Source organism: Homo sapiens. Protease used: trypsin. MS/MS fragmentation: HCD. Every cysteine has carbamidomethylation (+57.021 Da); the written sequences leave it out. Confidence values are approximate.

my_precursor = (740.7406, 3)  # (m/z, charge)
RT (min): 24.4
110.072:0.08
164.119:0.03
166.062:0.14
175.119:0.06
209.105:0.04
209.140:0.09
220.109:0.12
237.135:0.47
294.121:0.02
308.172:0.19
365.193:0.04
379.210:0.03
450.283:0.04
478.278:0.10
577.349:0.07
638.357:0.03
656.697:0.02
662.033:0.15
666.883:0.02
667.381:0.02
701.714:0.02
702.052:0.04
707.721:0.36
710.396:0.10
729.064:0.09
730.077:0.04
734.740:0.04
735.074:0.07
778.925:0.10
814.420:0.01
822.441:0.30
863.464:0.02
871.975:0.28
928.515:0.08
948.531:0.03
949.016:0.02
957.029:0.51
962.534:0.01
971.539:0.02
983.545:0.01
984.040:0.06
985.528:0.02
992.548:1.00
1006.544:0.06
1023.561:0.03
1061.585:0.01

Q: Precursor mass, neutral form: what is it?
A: With 1.00728 as the proton mass, (m/z − 1.00728) × 3 = 2219.200 Da.

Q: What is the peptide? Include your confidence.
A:
- VHAGLVSHSAVRPHQGALVER	0.99

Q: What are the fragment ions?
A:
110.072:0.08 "immonium H"
164.119:0.03 "unknown"
166.062:0.14 "unknown"
175.119:0.06 "y1"
209.105:0.04 "internal HA"
209.140:0.09 "a2"
220.109:0.12 "unknown"
237.135:0.47 "b2"
294.121:0.02 "unknown"
308.172:0.19 "b3"
365.193:0.04 "b4"
379.210:0.03 "internal HAGL"
450.283:0.04 "a5"
478.278:0.10 "b5"
577.349:0.07 "b6"
638.357:0.03 "y18^3"
656.697:0.02 "unknown"
662.033:0.15 "y19^3"
666.883:0.02 "y12^2"
667.381:0.02 "y12^2 M+1"
701.714:0.02 "unknown"
702.052:0.04 "unknown"
707.721:0.36 "y20^3"
710.396:0.10 "y13^2"
729.064:0.09 "unknown"
730.077:0.04 "unknown"
734.740:0.04 "precursor-H2O^3"
735.074:0.07 "precursor-NH3^3"
778.925:0.10 "y14^2"
814.420:0.01 "unknown"
822.441:0.30 "y15^2"
863.464:0.02 "y16-NH3^2"
871.975:0.28 "y16^2"
928.515:0.08 "y17^2"
948.531:0.03 "unknown"
949.016:0.02 "unknown"
957.029:0.51 "y18^2"
962.534:0.01 "unknown"
971.539:0.02 "unknown"
983.545:0.01 "y19-H2O^2"
984.040:0.06 "y19-NH3^2"
985.528:0.02 "unknown"
992.548:1.00 "y19^2"
1006.544:0.06 "y9"
1023.561:0.03 "b20^2"
1061.585:0.01 "unknown"